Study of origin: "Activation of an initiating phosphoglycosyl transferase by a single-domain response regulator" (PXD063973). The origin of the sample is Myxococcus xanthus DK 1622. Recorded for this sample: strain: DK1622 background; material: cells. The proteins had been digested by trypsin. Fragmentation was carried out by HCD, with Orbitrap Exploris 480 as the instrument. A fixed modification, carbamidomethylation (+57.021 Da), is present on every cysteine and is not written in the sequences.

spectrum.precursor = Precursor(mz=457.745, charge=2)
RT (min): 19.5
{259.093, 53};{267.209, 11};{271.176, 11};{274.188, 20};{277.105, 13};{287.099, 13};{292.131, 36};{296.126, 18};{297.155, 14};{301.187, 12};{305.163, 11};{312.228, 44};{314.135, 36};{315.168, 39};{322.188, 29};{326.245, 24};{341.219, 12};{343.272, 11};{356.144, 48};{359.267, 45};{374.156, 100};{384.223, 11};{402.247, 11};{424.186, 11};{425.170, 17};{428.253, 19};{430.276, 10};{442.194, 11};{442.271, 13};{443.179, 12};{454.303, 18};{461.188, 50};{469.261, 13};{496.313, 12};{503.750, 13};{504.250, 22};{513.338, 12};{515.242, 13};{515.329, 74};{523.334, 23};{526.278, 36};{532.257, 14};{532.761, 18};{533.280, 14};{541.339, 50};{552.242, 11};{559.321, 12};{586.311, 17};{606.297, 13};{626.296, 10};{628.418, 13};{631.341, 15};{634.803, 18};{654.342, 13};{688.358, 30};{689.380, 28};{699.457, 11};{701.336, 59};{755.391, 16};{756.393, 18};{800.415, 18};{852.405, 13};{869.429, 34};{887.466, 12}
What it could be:
- LIVQSPEE [probable, 95%]
Elemental formula: C40H67N9O15; Monoisotopic mass: 913.4757 Da; Bonds covered: 4 of 7; Order taken from the database: L1-V3
Assigned peaks: {"y2-H2O": 259.093, "y2": 277.105, "internal SPE-H2O": 296.126, "internal VQS-H2O": 297.155, "internal SPE": 314.135, "internal VQS": 315.168, "b3": 326.245, "internal IVQ": 341.219, "y3-H2O": 356.144, "y3": 374.156, "internal IVQS": 428.253, "internal QSPE": 442.194, "y4-H2O": 443.179, "b4": 454.303, "y4": 461.188, "a5": 513.338, "b5-H2O": 523.334, "b5": 541.339}